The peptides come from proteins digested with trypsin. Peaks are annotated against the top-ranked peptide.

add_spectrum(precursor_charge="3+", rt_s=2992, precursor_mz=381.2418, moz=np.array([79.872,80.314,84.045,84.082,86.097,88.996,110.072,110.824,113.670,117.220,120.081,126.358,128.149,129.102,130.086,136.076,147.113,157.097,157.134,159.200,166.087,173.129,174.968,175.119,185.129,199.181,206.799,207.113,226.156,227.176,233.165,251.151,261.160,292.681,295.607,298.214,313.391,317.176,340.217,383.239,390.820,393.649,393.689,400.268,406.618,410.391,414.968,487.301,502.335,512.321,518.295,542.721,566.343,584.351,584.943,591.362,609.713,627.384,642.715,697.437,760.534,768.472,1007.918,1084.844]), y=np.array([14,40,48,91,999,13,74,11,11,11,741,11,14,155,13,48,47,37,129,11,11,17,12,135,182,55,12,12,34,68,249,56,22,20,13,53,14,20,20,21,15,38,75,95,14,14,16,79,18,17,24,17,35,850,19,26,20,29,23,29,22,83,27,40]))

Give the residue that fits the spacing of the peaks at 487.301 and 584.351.
The spacing comes out at 97.050. That corresponds to proline (P), residue mass 97.053.

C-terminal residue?
It is arginine (R).

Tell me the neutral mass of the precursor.
1140.704 Da, i.e. (m/z − 1.00728) × 3.

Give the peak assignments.
y(1) at 175.119; y(3) at 400.268; y(4) at 487.301; y(5) at 584.351; y(5)^2 at 292.681; y(6) at 697.437; y(7) at 768.472; b(2) at 261.160; y(3)-NH3 at 383.239; y(5)-H2O at 566.343; y(6)-H2O^2 at 340.217; a(2) at 233.165; LA-CO internal at 157.134; LA internal at 185.129; LL-CO internal at 199.181; PK internal at 226.156; LL internal at 227.176; LLA internal at 298.214; imm(K-NH3) at 84.082; imm(L/I) at 86.097; imm(F) at 120.081

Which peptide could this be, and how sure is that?
FLLALPSPKR
Probability: 99%

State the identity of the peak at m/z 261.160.
The annotation at m/z 261.160 is b(2), which stands for the first 2 residues (FL), charge 1+.

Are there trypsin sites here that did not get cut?
missed=1; after K9.

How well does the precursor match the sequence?
Error +1.4 ppm vs. calculated m/z 381.2412.

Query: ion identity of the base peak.
m/z 86.097 represents imm(L/I), namely the immonium ion of leucine or isoleucine.